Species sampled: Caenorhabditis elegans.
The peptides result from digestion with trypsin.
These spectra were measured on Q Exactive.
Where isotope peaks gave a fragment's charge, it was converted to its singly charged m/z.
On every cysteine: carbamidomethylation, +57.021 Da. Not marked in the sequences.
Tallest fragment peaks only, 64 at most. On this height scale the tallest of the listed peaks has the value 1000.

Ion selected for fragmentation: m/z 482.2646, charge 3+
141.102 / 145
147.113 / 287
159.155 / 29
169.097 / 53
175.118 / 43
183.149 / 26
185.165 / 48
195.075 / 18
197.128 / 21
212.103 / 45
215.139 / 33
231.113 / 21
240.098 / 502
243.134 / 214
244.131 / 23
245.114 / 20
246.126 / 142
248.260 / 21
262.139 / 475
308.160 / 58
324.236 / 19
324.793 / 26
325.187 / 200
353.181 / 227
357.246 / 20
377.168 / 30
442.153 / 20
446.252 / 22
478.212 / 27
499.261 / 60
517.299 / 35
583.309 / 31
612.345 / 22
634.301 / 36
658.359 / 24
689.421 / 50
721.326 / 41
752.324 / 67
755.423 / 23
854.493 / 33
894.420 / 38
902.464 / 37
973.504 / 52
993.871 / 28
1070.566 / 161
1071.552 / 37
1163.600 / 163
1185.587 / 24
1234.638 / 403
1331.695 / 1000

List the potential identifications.
IPALRPYGVTDDK (secure, 99%)

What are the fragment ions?
141.102 → internal-PA-CO
147.113 → y1
169.097 → internal-PA
183.149 → a2
244.131 → y2-H2O
245.114 → y2-NH3
262.139 → y2
377.168 → y3
478.212 → y4
634.301 → y6
894.420 → y8
1163.600 → y10
1234.638 → y11
1331.695 → y12

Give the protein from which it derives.
NADH dehydrogenase [ubiquinone] 1 alpha subcomplex subunit 4 (CELE_Y11D7A.10, Q9U2R7), residues 52 to 64.

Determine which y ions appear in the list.
y1, y2, y3, y4, y6, y8, y10, y11 and y12.